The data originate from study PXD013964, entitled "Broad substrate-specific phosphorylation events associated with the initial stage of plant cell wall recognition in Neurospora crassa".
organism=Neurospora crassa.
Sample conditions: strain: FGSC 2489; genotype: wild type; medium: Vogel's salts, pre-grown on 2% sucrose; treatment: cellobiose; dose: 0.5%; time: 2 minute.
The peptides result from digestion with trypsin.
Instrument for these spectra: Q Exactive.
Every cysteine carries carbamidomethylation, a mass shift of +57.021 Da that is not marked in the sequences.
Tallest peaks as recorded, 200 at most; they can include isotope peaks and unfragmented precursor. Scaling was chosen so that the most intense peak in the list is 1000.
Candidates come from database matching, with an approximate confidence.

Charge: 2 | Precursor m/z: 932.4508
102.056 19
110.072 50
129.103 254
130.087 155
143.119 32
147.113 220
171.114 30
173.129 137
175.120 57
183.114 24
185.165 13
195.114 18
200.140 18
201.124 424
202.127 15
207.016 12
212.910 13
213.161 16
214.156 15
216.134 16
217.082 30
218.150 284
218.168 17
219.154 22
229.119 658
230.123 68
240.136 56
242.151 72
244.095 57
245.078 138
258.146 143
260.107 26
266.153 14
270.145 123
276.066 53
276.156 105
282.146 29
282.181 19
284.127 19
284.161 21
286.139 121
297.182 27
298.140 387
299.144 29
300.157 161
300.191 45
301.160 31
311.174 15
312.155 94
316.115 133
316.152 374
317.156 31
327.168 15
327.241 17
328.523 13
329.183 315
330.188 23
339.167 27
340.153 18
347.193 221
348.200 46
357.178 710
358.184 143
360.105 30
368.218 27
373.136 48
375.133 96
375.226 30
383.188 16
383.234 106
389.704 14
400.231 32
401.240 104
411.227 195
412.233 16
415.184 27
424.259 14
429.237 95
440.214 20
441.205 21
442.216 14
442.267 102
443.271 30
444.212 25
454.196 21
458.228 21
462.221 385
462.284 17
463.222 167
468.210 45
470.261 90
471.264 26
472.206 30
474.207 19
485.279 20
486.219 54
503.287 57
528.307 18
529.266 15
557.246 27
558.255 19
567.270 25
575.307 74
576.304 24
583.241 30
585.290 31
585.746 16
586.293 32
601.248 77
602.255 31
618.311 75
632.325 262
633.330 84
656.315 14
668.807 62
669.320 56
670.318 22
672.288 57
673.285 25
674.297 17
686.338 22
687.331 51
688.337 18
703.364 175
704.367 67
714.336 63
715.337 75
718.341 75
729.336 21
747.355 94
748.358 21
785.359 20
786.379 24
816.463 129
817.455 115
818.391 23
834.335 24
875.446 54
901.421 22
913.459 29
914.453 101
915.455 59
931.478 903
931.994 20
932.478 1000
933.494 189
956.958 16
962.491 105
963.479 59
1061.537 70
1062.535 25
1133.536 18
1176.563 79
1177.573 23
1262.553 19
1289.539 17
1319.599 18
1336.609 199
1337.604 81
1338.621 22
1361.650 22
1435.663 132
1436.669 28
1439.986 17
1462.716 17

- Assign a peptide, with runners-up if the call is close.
  VESIVCDVSKEDQVEK
Conf.: high, 99%

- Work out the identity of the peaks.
  imm. E = 102.056 | y1-H2O+ = 129.103 | y1-NH3+ = 130.087 | y1+ = 147.113 | a2+ = 201.124 | a2+ M+1 = 202.127 | b2+ = 229.119 | b2+ M+1 = 230.123 | y2-H2O+ = 258.146 | y2+ = 276.156 | int(SIV-H2O) = 282.181 | b3-H2O+ = 298.140 | b3-H2O+ M+1 = 299.144 | int(SIV) = 300.191 | b3+ = 316.152 | b3+ M+1 = 317.156 | int(QVE-H2O) = 339.167 | int(QVE) = 357.178 | int(QVE) M+1 = 358.184 | int(EDQ) = 373.136 | int(VCD) = 375.133 | y3+ = 375.226 | a4+ = 401.240 | b4-H2O+ = 411.227 | b4-H2O+ M+1 = 412.233 | b4+ = 429.237 | int(EDQV) = 472.206 | y4-H2O+ = 485.279 | y4+ = 503.287 | b5+ = 528.307 | y5+ = 618.311 | y11++ = 668.807 | y12++ = 718.341 | y6-H2O+ = 729.336 | y6+ = 747.355 | y6+ M+1 = 748.358 | b7-H2O+ = 785.359 | b14-NH3++ = 786.379 | y14++ = 818.391 | y7+ = 875.446 | y8+ = 962.491 | y9+ = 1061.537 | y9+ M+1 = 1062.535 | y10+ = 1176.563 | y10+ M+1 = 1177.573 | y11-NH3+ = 1319.599 | y11+ = 1336.609 | y11+ M+1 = 1337.604 | b12+ = 1361.650 | y12+ = 1435.663 | y12+ M+1 = 1436.669

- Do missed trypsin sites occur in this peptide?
  Yes, 1: after K10.

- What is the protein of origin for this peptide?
  Short-chain dehydrogenase/reductase (NCU02480, V5IP82), residues 61 to 76.

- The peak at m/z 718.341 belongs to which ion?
  The peak at m/z 718.341 is the ion y12++, which here means the last 12 residues (VCDVSKEDQVEK), charge 2+.